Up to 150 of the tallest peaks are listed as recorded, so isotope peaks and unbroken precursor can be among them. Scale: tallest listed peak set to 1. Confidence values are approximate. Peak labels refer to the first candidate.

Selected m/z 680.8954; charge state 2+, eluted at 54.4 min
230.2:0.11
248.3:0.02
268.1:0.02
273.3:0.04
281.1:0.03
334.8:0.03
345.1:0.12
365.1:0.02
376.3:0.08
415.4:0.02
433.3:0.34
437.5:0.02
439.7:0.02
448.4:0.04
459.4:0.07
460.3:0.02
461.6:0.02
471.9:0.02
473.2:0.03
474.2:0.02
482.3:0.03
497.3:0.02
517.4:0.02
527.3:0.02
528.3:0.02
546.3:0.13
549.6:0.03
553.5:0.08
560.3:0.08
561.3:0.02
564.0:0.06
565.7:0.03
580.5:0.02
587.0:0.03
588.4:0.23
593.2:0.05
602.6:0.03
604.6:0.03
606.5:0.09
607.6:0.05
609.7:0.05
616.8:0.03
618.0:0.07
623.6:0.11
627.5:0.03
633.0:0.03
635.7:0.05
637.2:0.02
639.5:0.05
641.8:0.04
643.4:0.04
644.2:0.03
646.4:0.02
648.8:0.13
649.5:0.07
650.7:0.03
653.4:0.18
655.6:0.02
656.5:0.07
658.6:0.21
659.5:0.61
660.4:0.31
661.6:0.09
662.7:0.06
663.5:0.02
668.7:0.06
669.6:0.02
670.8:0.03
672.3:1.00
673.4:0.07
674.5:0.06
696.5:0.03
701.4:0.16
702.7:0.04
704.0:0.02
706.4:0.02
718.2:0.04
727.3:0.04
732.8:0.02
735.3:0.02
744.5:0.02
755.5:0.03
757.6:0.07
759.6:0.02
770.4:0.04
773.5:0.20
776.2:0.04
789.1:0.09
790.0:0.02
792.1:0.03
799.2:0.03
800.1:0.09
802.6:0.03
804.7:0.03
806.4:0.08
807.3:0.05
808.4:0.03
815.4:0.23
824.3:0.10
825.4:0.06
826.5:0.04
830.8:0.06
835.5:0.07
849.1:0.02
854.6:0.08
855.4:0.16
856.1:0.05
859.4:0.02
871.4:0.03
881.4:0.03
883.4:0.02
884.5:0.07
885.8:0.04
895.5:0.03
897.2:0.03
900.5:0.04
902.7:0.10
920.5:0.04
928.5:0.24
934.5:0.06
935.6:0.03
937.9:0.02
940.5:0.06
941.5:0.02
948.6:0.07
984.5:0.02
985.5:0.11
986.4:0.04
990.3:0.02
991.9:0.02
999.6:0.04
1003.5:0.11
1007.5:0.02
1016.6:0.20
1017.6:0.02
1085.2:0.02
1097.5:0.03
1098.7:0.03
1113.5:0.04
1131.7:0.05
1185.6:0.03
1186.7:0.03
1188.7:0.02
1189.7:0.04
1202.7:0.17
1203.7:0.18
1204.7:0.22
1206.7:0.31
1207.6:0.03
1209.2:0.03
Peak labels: 376.3 -> y1, 433.3 -> y2, 546.3 -> y3, 660.4 -> y4, 773.5 -> y5, 902.7 -> y6, 1016.6 -> y7, 345.1 -> b1, 588.4 -> b3, 701.4 -> b4, 815.4 -> b5, 928.5 -> b6, 985.5 -> b7, 643.4 -> y4-NH3, 999.6 -> y7-NH3, 560.3 -> a3, 672.3 -> precursor-H2O++, 986.4 -> b7 iso1, 1017.6 -> y7 iso1
Best hit: (tmt)-DNEINIGK(tmt) (prob. 99%)
Chemical formula: C53[13C]8H103N13[15N]2O19
Explained intensity: 35%
Bond coverage: 7 of 7
Taxon: Homo sapiens
Precursor neutral mass: 1359.776 Da

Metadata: The biological source of the sample is Homo sapiens. Sample details: fraction: 17. The protein sample was treated with trypsin for digestion. These are CID spectra acquired on Orbitrap Fusion Lumos. Fragments were measured at unit resolution, so match them within 0.5 m/z.